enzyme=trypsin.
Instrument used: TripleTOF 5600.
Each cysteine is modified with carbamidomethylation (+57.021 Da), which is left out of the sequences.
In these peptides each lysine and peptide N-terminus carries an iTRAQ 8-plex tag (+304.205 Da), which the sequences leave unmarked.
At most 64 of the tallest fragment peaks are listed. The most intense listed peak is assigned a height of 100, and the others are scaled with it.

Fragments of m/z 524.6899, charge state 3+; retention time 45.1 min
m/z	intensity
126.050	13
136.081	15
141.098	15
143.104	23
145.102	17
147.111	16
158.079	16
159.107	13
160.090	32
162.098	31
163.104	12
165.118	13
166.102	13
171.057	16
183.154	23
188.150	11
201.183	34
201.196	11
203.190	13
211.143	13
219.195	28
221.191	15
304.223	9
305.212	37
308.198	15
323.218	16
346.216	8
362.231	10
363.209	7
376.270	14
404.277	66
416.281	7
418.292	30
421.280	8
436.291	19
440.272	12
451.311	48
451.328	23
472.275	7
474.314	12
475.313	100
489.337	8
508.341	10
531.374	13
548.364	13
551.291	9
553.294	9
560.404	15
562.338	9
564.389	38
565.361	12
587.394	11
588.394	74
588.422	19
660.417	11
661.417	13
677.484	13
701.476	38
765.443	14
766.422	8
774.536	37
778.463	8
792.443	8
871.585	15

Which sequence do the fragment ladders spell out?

The neutral mass of the precursor (m/z 524.6899, 3+) is 1571.048 Da.

y-ion ladder, read starting at the C-terminus, from H2O plus a proton (19.018):
y1 451.311: +432.293 = K(+304.21)
y2 564.389: +113.078 = L/I
y3 677.484: +113.095 = L/I
y4 774.536: +97.052 = P
y5 871.585: +97.049 = P
Gap between the last y ion and the whole peptide (MH+): 700.47 = an unassigned stretch

b series, reading in from the N-terminus, initial value a proton (1.007):
b1 404.277: +403.270 = V with the terminal +304.21
b2 475.313: +71.036 = A
b3 588.394: +113.081 = L/I
b4 701.476: +113.082 = L/I

Answer: the peptide is VALLPPILK, with calculated mass 1571.064 Da. Note that the steps do not separate L from I.

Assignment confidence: 0.99
Interpreted peaks:
cleaved tag	305.212
b1+	404.277
y5++	436.291
y1+	451.311
b2+	475.313
a3+	560.404
y2+	564.389
b3+	588.394
y3+	677.484
b4+	701.476
y4+	774.536
y5+	871.585